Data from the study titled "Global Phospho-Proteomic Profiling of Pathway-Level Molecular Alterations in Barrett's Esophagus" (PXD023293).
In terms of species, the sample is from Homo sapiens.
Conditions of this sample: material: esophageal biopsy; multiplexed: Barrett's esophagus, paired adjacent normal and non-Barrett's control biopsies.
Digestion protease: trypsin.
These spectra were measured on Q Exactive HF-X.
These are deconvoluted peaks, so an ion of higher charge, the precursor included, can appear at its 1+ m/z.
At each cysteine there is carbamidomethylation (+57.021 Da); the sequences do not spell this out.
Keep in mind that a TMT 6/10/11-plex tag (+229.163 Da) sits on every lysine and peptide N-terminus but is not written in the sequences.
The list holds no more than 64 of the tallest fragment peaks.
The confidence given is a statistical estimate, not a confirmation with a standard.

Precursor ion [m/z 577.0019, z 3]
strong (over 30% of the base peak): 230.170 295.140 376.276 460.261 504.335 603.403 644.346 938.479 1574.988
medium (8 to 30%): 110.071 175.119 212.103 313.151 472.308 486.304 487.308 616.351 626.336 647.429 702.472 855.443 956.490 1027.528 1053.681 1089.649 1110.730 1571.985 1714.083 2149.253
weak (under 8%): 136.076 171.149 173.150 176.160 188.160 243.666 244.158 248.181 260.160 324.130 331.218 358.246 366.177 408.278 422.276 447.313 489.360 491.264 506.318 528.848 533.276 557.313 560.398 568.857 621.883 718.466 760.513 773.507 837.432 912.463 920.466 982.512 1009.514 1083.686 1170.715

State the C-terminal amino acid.
Lysine, K.

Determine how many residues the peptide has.
Residue count: 12.

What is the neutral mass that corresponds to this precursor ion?
M = (m/z − 1.00728) × 3 = 1727.984 Da.

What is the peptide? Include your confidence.
- TEPSPNTAVVQK - 99%

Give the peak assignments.
212.103 is internal PN, 230.170 is tag ion, 244.158 is y2-NH3++, 295.140 is internal PNT-H2O, 313.151 is internal PNT, 331.218 is b1, 376.276 is y1, 460.261 is b2, 487.308 is y2-NH3, 504.335 is y2, 557.313 is b3, 603.403 is y3, 616.351 is a4, 626.336 is b4-H2O, 644.346 is b4, 702.472 is y4, 773.507 is y5, 837.432 is b6-H2O, 855.443 is b6, 938.479 is b7-H2O, 956.490 is b7, 1009.514 is b8-H2O, 1027.528 is b8

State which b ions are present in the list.
b1, b2, b3, b4, b6, b7 and b8.

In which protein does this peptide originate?
Membrane-bound glycerophospholipid O-acyltransferase 2 (MBOAT2, Q6ZWT7), residues 225 to 236.

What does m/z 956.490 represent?
m/z 956.490: b7, the first 7 residues (TEPSPNT), charge 1+.

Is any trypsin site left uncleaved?
No.